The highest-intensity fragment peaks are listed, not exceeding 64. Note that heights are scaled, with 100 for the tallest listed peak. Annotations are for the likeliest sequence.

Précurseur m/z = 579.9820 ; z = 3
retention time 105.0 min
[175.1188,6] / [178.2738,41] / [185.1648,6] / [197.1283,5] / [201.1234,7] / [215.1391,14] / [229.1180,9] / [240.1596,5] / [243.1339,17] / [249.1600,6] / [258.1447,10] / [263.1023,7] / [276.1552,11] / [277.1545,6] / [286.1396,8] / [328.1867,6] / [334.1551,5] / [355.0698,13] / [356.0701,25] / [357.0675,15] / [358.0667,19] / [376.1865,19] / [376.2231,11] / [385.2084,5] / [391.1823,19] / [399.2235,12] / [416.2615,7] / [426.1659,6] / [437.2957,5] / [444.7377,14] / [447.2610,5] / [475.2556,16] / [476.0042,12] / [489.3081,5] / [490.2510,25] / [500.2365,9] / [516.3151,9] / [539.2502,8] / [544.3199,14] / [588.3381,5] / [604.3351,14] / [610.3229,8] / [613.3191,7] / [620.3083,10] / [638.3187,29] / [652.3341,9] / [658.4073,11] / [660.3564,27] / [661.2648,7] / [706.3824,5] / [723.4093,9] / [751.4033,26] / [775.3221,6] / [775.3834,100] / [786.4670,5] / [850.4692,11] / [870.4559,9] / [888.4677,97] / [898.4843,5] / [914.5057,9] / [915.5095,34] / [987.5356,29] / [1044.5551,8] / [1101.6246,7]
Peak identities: 276.1552 (y2 +EK); 391.1823 (y3 +D); 490.2510 (y4 +V); 660.3564 (y5 +K(+42.01)); 775.3834 (y6 +D); 888.4677 (y7 +L); 444.7377 (y7 2+); 987.5356 (y8 +V); 263.1023 (b2 +FD); 376.1865 (b3 +L); 475.2556 (b4 +V); 638.3187 (b5 +Y); 751.4033 (b6 +L); 850.4692 (b7 +V); 258.1447 (y2-H2O); 870.4559 (y7-H2O); 620.3083 (b5-H2O); 447.2610 (a4); 610.3229 (a5); 723.4093 (a6); 201.1234 (int DL-CO); 229.1180 (int DL); 249.1600 (int YL-CO); 277.1545 (int YL); 286.1396 (int DK(+42.01)); 328.1867 (int DLV); 376.2231 (int LVY); 385.2084 (int DK(+42.01)V); 399.2235 (int LDK(+42.01)); 489.3081 (int LVYL); 500.2365 (int DK(+42.01)VD)
Peptide: FDLVYLVLDK(+42.01)VDEK
Conf.: 90%
Also possible: -
Precursor error: +0.3 ppm
Intensity explained: 61%
Bond coverage: 11 of 13
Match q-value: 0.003
Protein: DNA replication licensing factor MCM4 (MCM4, P30665)
Protein positions: 702-715
Taxon: Saccharomyces cerevisiae
Measured neutral mass: 1736.924 Da
Stretches of unproven order: F1-D2, E13-K14

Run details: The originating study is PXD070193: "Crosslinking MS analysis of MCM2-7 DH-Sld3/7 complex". The biological source of the sample is Saccharomyces cerevisiae. The protease used was trypsin. Instrument for these spectra: Orbitrap Fusion Lumos.